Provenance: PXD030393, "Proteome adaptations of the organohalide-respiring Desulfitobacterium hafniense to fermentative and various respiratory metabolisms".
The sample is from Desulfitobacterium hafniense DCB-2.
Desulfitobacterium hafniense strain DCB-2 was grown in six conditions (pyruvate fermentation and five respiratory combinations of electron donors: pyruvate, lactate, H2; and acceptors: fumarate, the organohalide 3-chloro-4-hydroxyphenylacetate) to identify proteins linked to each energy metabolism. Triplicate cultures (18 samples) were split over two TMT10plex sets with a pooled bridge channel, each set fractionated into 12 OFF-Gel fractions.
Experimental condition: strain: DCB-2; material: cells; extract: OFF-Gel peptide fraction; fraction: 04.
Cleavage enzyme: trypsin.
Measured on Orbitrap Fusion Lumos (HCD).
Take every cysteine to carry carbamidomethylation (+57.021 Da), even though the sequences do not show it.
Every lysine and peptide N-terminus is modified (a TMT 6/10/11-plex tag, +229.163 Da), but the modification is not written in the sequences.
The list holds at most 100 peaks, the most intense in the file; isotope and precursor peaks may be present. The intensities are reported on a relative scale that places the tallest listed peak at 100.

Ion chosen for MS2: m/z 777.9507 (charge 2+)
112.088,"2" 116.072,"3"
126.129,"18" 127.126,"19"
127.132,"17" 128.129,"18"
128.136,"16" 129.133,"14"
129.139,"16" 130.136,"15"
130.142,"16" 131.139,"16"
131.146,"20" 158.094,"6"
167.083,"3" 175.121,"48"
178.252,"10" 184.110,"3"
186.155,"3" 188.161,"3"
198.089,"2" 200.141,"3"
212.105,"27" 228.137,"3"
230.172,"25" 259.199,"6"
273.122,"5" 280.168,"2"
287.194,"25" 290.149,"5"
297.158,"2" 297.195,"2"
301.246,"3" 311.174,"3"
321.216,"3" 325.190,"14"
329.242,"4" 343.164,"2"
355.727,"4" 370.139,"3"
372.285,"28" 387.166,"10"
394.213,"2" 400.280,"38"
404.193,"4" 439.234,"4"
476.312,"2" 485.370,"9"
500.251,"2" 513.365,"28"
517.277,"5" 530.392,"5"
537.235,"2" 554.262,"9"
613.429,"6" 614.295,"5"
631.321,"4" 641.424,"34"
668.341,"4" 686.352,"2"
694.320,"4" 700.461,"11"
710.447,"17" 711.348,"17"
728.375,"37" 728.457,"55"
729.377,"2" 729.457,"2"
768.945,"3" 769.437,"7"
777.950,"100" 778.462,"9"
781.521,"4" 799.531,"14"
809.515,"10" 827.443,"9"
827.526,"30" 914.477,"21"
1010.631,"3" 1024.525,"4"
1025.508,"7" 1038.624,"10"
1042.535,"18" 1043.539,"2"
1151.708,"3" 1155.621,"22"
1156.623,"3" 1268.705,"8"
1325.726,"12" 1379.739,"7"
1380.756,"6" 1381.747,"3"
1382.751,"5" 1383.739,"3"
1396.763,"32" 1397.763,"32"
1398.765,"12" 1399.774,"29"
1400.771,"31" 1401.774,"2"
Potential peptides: {"GLLQSVPNINDR": 0.99}
Elemental formula: C64[13C]4H116N19[15N]O21; Calculated mass: 1553.8728 Da; Precursor error: +9.0 ppm; Share of listed intensity explained: 79%; Cleavages seen: 11 of 11; From protein: Oligopeptide/dipeptide ABC transporter, ATPase subunit (Dhaf_3018, B8FZY0)
Interpreted peaks:
175.121	y1
290.149	y2
404.193	y3
517.277	y4
631.321	y5
728.375	y6
827.443	y7
914.477	y8
1042.535	y9
1155.621	y10
1268.705	y11
287.194	b1
400.280	b2
513.365	b3
641.424	b4
728.457	b5
827.526	b6
1038.624	b8
1151.708	b9
158.094	y1-NH3
273.122	y2-NH3
387.166	y3-NH3
500.251	y4-NH3
614.295	y5-NH3
711.348	y6-NH3
1024.525	y9-H2O
1025.508	y9-NH3
710.447	b5-H2O
809.515	b6-H2O
259.199	a1
372.285	a2
485.370	a3
613.429	a4
700.461	a5
799.531	a6
1010.631	a8
768.945	p-H2O++
769.437	p-NH3++
777.950	p++
184.110	int(PN-CO)
200.141	int(NI-CO)
212.105	int(PN)
228.137	int(NI)
311.174	int(VPN)
325.190	int(PNI)
343.164	int(IND)
439.234	int(PNIN)
554.262	int(PNIND)
112.088	immonium R-NH3
230.172	whole tag
126.129	tag reporter
127.126	tag reporter
127.132	tag reporter
128.129	tag reporter
128.136	tag reporter
129.133	tag reporter
129.139	tag reporter
130.136	tag reporter
130.142	tag reporter
131.139	tag reporter
131.146	tag reporter
729.377	y6 M+1
729.457	b5 M+1
1043.539	y9 M+1
1156.623	y10 M+1